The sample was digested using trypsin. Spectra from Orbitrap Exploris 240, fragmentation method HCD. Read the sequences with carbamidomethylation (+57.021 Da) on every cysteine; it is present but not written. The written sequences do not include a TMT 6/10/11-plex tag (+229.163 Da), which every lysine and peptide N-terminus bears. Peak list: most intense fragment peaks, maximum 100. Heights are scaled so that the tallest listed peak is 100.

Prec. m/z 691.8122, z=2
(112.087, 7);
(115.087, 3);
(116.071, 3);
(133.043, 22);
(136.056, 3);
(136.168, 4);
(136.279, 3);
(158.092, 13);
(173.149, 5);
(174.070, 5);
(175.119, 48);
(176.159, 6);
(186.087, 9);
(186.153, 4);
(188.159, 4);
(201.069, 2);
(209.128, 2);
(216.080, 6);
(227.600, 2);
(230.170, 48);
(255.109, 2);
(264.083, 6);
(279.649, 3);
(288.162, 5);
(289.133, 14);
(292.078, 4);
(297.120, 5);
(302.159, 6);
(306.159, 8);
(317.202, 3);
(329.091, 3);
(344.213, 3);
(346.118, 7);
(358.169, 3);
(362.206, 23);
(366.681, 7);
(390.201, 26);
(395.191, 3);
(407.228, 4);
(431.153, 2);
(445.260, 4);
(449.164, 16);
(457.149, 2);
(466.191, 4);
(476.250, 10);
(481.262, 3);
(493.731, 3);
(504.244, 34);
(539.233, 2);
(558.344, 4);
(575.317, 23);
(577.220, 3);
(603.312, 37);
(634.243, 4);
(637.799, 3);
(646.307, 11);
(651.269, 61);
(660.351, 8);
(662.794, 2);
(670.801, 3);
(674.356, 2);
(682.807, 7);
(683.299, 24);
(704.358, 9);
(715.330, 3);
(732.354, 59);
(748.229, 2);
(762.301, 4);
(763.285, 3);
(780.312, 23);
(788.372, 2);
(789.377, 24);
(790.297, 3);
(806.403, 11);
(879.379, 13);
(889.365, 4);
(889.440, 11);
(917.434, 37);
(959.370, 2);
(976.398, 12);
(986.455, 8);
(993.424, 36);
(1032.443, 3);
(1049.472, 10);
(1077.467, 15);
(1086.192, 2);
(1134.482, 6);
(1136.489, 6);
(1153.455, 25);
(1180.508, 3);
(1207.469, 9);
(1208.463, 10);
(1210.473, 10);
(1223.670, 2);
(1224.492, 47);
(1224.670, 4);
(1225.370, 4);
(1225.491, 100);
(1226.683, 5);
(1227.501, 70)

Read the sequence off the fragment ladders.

For the precursor at m/z 691.8122 in charge state 2+, the neutral mass is 1381.610 Da.

Series: y; read from: C-terminus; start: water plus a proton (19.018):
y1 175.119: +156.101 = R
y2 306.159: +131.040 = M
y3 466.191: +160.032 = C(+57.02)
y5 651.269: +185.078 = tentatively A + N, or G + Q, order unknown
y6 780.312: +129.043 = E
y7 879.379: +99.067 = V
y8 993.424: +114.045 = N
End of the y ladder to MH+: 389.19 = C(+57.02) with the terminal +229.16

b series | from N-terminus | start H+ (1.007):
b1 390.201: +389.194 = C(+57.02) with the terminal +229.16
b2 504.244: +114.043 = N
b3 603.312: +99.068 = V
b4 732.354: +129.042 = E
b5 789.377: +57.023 = G
b6 917.434: +128.057 = Q
b7 1077.467: +160.033 = C(+57.02)
What remains between the final b ion and the whole peptide (MH+, less water)? 287.14 = tentatively M + R, or T + W, order unknown

Matched to CNVEGQCMR, 1381.610 Da calc.

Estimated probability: 0.99
Assigned peaks: 175.12 y1+ +R | 306.16 y2+ +M | 466.19 y3+ +C | 651.27 y5+ +GQ | 780.31 y6+ +E | 879.38 y7+ +V | 993.42 y8+ +N | 390.20 b1+ +C | 504.24 b2+ +N | 603.31 b3+ +V | 732.35 b4+ +E | 789.38 b5+ +G | 917.43 b6+ +Q | 1077.47 b7+ +C | 158.09 y1-NH3+ | 289.13 y2-NH3+ | 449.16 y3-NH3+ | 577.22 y4-NH3+ | 634.24 y5-NH3+ | 762.30 y6-H2O+ | 763.29 y6-NH3+ | 976.40 y8-NH3+ | 715.33 b4-NH3+ | 362.21 a1+ | 476.25 a2+ | 575.32 a3+ | 704.36 a4+ | 889.44 a6+ | 1049.47 a7+ | 682.81 prec-H2O++ | 683.30 prec-NH3++ | 186.09 internal GQ | 264.08 internal CM-CO | 292.08 internal CM | 346.12 internal GQC | 112.09 immonium R-NH3 | 133.04 immonium C(cam) | 230.17 intact tag